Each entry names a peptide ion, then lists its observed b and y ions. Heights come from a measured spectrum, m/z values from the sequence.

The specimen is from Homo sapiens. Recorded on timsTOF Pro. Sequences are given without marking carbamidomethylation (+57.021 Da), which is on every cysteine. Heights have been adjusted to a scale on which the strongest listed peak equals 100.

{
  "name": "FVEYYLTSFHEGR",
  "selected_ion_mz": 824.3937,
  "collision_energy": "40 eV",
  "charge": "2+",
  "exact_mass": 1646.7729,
  "productMz": [232.140, 247.144, 361.183, 376.187, 498.242, 539.250, 645.310, 702.313, 732.342, 815.397, 833.390, 946.474, 1109.537, 1150.546, 1272.601, 1401.643, 1416.647],
  "I": [21, 70, 11, 37, 48, 39, 48, 14, 30, 36, 100, 27, 11, 16, 8, 20, 19],
  "label": ["y2", "b2", "y3", "b3", "y4", "b4", "y5", "b5", "y6", "b6", "y7", "y8", "y9", "b9", "y10", "y11", "b11"]
}

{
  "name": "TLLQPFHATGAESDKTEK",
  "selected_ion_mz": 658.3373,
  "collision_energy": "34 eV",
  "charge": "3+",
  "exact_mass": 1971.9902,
  "productMz": [215.139, 377.203, 419.235, 456.282, 505.277, 505.298, 569.306, 620.325, 637.305, 677.344, 707.357, 710.839, 759.365, 823.394, 836.400, 879.936, 936.479, 964.458, 1009.547, 1065.506, 1136.543, 1137.605, 1517.723],
  "I": [23, 5, 18, 14, 44, 26, 5, 24, 44, 16, 13, 50, 100, 34, 21, 37, 21, 24, 33, 33, 26, 18, 5],
  "label": ["b2", "y3", "b7^2+", "b4", "b9^2+", "y4", "b11^2+", "y5", "y12^2+", "b13^2+", "y6", "y13^2+", "y14^2+", "y15^2+", "y7", "y16^2+", "y17^2+", "y9", "b9", "y10", "y11", "b11", "y14"]
}

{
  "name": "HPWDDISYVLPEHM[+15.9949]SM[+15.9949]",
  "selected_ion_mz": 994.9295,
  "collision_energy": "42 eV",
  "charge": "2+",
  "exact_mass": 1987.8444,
  "productMz": [235.119, 400.121, 421.198, 536.225, 537.180, 651.252, 666.222, 763.275, 764.336, 876.359, 975.427, 1014.432, 1113.500, 1138.491, 1225.523, 1226.584, 1338.607, 1452.679],
  "I": [100, 32, 15, 20, 29, 30, 28, 79, 28, 21, 37, 23, 8, 12, 34, 31, 34, 11],
  "label": ["b2", "y3", "b3", "b4", "y4", "b5", "y5", "y6", "b6", "y7", "y8", "b8", "b9", "y9", "y10", "b10", "y11", "b12"]
}

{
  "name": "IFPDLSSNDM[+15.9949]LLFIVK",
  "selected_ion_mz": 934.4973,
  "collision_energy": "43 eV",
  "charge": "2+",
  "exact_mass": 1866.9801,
  "productMz": [246.181, 261.160, 359.265, 473.239, 506.334, 586.324, 619.418, 673.356, 732.502, 879.537, 994.564, 1108.607, 1195.639, 1249.577, 1282.671, 1362.661, 1510.782],
  "I": [25, 74, 83, 50, 55, 90, 71, 32, 13, 13, 56, 100, 33, 68, 44, 30, 60],
  "label": ["y2", "b2", "y3", "b4", "y4", "b5", "y5", "b6", "y6", "y7", "y8", "y9", "y10", "b11", "y11", "b12", "y13"]
}

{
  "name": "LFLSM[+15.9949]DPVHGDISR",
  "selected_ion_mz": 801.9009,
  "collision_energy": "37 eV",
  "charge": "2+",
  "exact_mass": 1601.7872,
  "productMz": [261.160, 262.151, 374.244, 375.235, 490.262, 547.283, 608.311, 684.342, 723.338, 783.411, 880.464, 1056.518, 1113.540, 1142.526, 1228.567, 1229.558],
  "I": [100, 30, 19, 64, 57, 53, 20, 78, 38, 50, 45, 8, 16, 49, 40, 39],
  "label": ["b2", "y2", "b3", "y3", "y4", "y5", "b5", "y6", "b6", "y7", "y8", "b9", "b10", "y10", "b11", "y11"]
}

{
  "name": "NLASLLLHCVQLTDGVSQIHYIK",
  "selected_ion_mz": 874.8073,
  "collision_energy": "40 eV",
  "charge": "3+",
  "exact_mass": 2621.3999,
  "productMz": [228.134, 260.197, 299.171, 386.203, 423.260, 444.751, 499.287, 511.776, 522.795, 560.319, 561.310, 580.309, 612.372, 625.340, 630.833, 673.403, 687.375, 725.456, 732.406, 751.404, 801.462, 818.430, 862.515, 867.964, 880.954, 888.494, 949.483, 987.562, 1006.025, 1022.545, 1044.584, 1062.567, 1119.109, 1121.614, 1159.611, 1162.625, 1182.112, 1198.144, 1249.672, 1260.658, 1362.756, 1501.801],
  "I": [32, 52, 69, 25, 58, 41, 18, 37, 35, 60, 42, 23, 34, 84, 42, 39, 16, 25, 7, 14, 26, 12, 23, 41, 38, 100, 28, 40, 36, 34, 13, 7, 25, 24, 27, 24, 26, 19, 14, 13, 13, 13],
  "label": ["b2", "y2", "b3", "b4", "y3", "y7^2+", "b5", "b9^2+", "y9^2+", "y4", "b10^2+", "y10^2+", "b6", "b11^2+", "y11^2+", "y5", "y12^2+", "b7", "b13^2+", "y13^2+", "y6", "b15^2+", "b8", "b16^2+", "y15^2+", "y7", "y16^2+", "y8", "y17^2+", "b9", "y9", "y18^2+", "y19^2+", "b10", "y10", "y20^2+", "b21^2+", "y21^2+", "b11", "y11", "b12", "y13"]
}